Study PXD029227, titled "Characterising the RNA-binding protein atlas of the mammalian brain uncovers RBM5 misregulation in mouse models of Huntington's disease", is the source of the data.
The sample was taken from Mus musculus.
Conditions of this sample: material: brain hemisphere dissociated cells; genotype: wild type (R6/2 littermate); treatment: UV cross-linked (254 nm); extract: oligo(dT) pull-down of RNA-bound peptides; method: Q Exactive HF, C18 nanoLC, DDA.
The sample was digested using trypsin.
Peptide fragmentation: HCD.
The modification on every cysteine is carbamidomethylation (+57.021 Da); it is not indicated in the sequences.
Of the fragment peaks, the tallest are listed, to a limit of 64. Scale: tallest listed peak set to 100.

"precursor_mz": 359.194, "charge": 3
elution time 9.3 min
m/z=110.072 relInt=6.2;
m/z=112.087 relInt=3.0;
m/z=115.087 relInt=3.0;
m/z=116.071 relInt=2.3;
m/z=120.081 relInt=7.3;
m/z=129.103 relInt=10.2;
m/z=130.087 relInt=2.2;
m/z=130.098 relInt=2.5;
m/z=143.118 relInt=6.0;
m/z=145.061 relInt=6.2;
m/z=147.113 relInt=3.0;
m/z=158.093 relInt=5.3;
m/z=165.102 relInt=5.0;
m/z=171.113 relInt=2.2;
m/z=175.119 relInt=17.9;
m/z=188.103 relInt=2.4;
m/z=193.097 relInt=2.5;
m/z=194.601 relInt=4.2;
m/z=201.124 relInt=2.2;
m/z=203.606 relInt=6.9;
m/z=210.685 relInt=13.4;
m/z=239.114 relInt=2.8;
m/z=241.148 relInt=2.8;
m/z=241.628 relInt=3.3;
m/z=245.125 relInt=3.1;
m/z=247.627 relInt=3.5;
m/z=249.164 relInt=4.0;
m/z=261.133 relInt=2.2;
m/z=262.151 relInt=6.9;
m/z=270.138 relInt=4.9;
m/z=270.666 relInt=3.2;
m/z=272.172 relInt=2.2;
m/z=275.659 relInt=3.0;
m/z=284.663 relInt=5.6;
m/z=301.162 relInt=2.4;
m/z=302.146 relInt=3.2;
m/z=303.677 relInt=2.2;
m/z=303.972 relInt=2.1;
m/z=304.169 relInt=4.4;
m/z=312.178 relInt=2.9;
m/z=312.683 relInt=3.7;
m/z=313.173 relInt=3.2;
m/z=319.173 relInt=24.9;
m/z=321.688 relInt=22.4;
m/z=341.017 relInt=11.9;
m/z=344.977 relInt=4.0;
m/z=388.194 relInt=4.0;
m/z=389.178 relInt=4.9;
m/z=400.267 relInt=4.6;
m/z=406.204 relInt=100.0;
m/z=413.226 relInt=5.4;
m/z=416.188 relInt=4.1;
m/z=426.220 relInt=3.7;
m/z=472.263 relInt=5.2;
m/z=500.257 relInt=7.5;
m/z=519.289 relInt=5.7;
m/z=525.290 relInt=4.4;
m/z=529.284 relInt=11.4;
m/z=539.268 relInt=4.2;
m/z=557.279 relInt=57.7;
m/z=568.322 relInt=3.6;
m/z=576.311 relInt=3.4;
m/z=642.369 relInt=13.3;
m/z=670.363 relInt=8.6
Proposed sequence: VTPAMGIQMK (80%)
Observed mass: 1074.560 Da
Peak labels:
mz,ion
129.103,y1-H2O+
130.087,y1-NH3+
143.118,internal-GI-CO
147.113,y1+
171.113,internal-GI
201.124,b2+
203.606,y3++
389.178,y3-NH3+
406.204,y3+
472.263,a5+
500.257,b5+
519.289,y4+
529.284,a6+
539.268,b6-H2O+
557.279,b6+
576.311,y5+
642.369,a7+
670.363,b7+